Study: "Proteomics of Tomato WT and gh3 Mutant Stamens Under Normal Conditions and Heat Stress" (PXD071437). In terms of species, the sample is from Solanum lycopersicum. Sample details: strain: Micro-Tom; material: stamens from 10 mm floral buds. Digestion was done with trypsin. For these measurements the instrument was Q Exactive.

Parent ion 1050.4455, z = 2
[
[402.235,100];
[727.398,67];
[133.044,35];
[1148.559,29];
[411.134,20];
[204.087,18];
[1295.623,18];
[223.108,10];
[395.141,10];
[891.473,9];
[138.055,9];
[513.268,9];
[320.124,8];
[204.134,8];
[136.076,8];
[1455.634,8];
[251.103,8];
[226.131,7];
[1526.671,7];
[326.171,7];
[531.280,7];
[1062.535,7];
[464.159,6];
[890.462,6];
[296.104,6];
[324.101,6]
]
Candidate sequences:
- SYC(+57.02)YAC(+57.02)FSGNYPVEPTGK: 0.99
Formula: C93H130N22O30S2; Precursor mass error: -0.0 ppm; Intensity explained: 82%; Cleavages seen: 9 of 17; From protein: amidophosphoribosyltransferase (LOC101250934, A0A3Q7EU50); Protein positions: 518-535; Protein's organism: Solanum lycopersicum; Residues the ladder does not order: S1-Y2, Y4-C6, S8-N10, P12-V13, P15-T16, G17-K18
Peak assignments: 133.04 imm(C(cam)), 136.08 imm(Y), 204.13 y2, 223.11 a2, 251.10 b2, 296.10 internal-YC(+57.02)-CO, 324.10 internal-YC(+57.02), 326.17 internal-PVE, 395.14 internal-C(+57.02)YA, 402.24 y4, 411.13 b3, 513.27 y5-H2O, 531.28 y5, 727.40 y7, 890.46 y8, 1148.56 y11, 1295.62 y12